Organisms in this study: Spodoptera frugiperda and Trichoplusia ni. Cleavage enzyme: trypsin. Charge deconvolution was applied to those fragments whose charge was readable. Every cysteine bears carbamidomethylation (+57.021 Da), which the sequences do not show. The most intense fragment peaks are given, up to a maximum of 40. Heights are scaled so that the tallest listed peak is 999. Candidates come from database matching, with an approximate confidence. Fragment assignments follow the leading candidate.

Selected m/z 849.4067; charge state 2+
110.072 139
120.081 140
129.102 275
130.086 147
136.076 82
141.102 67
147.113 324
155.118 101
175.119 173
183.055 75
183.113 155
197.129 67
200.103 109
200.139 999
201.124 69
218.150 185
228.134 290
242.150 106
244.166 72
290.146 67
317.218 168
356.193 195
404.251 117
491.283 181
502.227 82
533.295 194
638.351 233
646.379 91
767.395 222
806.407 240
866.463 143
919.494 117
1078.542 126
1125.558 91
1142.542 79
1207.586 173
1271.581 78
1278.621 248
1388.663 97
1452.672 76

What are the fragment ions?
  120.081 imm. F
  129.102 y1-H2O
  130.086 y1-NH3
  147.113 y1
  200.103 QA internal
  200.139 a2
  228.134 b2
  242.150 IQ internal
  317.218 y3
  356.193 b3
  404.251 y4
  491.283 y5
  638.351 y6
  767.395 y7
  866.463 y8
  1078.542 y10-CH4SO
  1142.542 y10
  1207.586 y11-CH4SO
  1271.581 y11
  1278.621 y12-CH4SO
  1452.672 y13-H2O

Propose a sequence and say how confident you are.
1. NIQAEEM(+15.99)VEFSSGLK (0.99)

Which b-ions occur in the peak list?
b2 and b3.

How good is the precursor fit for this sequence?
Theoretical m/z 849.4062; mass error +0.6 ppm.